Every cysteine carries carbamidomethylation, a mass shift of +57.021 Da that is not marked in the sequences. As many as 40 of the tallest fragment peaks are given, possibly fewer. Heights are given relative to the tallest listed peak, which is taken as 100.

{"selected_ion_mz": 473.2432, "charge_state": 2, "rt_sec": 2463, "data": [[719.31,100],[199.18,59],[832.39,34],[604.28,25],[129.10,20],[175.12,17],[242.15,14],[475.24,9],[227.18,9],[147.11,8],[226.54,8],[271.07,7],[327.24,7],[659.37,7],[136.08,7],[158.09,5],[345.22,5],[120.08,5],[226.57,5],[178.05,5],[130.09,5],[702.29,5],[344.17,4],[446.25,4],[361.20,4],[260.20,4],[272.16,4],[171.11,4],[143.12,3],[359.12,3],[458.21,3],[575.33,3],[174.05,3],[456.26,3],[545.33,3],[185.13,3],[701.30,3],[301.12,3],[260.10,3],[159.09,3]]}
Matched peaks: 175.12 is y1 | 361.20 is y2 | 475.24 is y3 | 604.28 is y4 | 719.31 is y5 | 832.39 is y6 | 227.18 is b2 | 158.09 is y1-NH3 | 344.17 is y2-NH3 | 458.21 is y3-NH3 | 701.30 is y5-H2O | 702.29 is y5-NH3 | 199.18 is a2 | 359.12 is internal DEN | 159.09 is immonium W
Match: IIDENWR
Conf.: secure, 99%
Competing matches: none found
Precursor error: +0.3 ppm; Matched intensity: 66%; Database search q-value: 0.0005; Source protein: Protein translocase subunit SecA (secA, H9UDU6); Location: 762-768; Organism: Fervidobacterium pennivorans; Measured neutral mass: 944.472 Da

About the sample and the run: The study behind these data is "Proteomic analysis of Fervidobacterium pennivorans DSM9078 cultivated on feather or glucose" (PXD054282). Derived from Fervidobacterium pennivorans DSM 9078. The protease used was trypsin. The instrument in this experiment was Orbitrap Exploris 480.